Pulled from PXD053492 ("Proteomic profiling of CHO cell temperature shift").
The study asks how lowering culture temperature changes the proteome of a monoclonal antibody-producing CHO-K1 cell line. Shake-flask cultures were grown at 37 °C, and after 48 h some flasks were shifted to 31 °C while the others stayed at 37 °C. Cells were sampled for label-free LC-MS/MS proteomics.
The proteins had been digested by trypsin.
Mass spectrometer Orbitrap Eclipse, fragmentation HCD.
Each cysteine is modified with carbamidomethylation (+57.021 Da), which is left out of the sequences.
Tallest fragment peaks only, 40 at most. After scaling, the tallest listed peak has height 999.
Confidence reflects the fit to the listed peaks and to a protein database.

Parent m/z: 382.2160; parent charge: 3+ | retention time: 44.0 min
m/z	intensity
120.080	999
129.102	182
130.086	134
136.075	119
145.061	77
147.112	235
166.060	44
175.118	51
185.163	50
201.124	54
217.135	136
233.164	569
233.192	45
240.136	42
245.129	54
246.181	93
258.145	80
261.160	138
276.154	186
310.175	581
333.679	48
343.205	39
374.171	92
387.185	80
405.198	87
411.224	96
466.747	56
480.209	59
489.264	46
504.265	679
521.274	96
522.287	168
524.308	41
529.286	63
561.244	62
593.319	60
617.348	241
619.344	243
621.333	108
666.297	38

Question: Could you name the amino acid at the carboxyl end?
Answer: Lysine [K].

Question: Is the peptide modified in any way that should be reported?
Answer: No, there is none to report.

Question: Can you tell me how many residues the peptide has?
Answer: It contains 10 residues.

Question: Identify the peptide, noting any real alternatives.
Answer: IVHGDVLTYK (almost certain, 99%)

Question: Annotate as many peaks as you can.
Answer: 504.265 = b5-H2O, 310.175 = y2, 147.112 = y1, 129.102 = y1-H2O, 130.086 = y1-NH3, 136.075 = Y immonium, 621.333 = b6, 411.224 = y3, 466.747 = y8(2+), 185.163 = a2, 524.308 = y4

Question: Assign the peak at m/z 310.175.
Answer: The peak at m/z 310.175 is y2: the last 2 residues (YK), charge 1+.

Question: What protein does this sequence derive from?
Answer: rRNA adenine N(6)-methyltransferase (A0A8C2MYZ0), residues 107 to 116 (not unique: other genes encoding it, 1).